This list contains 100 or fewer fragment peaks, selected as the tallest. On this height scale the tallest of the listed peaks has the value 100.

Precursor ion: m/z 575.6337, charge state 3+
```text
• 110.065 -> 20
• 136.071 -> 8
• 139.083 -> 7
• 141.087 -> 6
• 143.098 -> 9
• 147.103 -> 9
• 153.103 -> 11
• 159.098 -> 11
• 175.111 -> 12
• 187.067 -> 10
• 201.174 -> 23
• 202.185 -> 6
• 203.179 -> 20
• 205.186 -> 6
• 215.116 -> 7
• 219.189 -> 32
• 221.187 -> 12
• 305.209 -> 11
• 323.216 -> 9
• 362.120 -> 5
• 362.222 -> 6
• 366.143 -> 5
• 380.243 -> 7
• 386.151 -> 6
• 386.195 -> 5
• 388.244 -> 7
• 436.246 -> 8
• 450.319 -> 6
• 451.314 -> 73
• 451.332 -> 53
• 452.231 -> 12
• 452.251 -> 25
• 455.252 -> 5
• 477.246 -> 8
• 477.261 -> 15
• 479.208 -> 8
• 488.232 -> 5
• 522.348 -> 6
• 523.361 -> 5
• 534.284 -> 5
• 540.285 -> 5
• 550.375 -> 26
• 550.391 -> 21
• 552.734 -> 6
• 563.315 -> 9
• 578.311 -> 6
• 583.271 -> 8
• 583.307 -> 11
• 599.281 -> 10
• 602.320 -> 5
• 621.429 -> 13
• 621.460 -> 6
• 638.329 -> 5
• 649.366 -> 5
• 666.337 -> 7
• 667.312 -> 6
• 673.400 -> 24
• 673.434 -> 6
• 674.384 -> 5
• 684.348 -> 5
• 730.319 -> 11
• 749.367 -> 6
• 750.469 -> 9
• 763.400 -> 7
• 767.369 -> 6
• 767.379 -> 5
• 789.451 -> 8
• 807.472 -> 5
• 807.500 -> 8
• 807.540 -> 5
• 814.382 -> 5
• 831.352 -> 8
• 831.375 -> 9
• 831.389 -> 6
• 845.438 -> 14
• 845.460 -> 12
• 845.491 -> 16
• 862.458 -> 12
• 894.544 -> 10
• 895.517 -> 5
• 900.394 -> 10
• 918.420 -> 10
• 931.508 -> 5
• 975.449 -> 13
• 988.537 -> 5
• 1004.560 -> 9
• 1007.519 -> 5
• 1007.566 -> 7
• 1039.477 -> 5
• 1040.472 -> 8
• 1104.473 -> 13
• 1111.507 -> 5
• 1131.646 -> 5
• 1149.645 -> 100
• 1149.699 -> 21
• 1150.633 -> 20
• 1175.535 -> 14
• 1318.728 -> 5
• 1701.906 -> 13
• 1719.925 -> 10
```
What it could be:
1. (itraq8)-M(ox)M(ox)MTSGEAVK(itraq8), probability 85%
2. (itraq8)-M(ox)MM(ox)TSGEAVK(itraq8), probability 15%
Same sequence; the site is what is uncertain.
Mods: an iTRAQ 8-plex tag on the N-terminus, oxidation on M1, oxidation on M2 and an iTRAQ 8-plex tag on K10
Molecular formula: C57[13C]14H125N17[15N]2O23S3
Theoretical neutral mass: 1723.8768 Da
Matched intensity: 20%
Cleavages seen: 9 of 9
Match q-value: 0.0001
Measured neutral mass: 1723.879 Da
Residues the ladder does not order: none
Labelled peaks under the best match:
mz,ion
451.314,y(1)
452.251,b(1)
550.391,y(2)
599.281,b(2)
621.429,y(3)
730.319,b(3)
750.469,y(4)
767.379,b(4)-CH4SO
807.500,y(5)
831.375,b(4)
900.394,b(5)-H2O
918.420,b(5)
1040.472,b(7)-CH4SO
1104.473,b(7)
1111.507,b(8)-CH4SO

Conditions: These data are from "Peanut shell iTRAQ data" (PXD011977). The sample comes from Arachis hypogaea. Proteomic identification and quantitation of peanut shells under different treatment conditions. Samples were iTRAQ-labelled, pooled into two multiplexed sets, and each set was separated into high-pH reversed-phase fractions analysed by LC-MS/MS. Sample conditions: run type: fraction series; material: shell; extract: high-pH reversed-phase peptide fraction; itraq channels: mixed treatment conditions. Proteins were subjected to digestion with trypsin. MS used: TripleTOF 5600.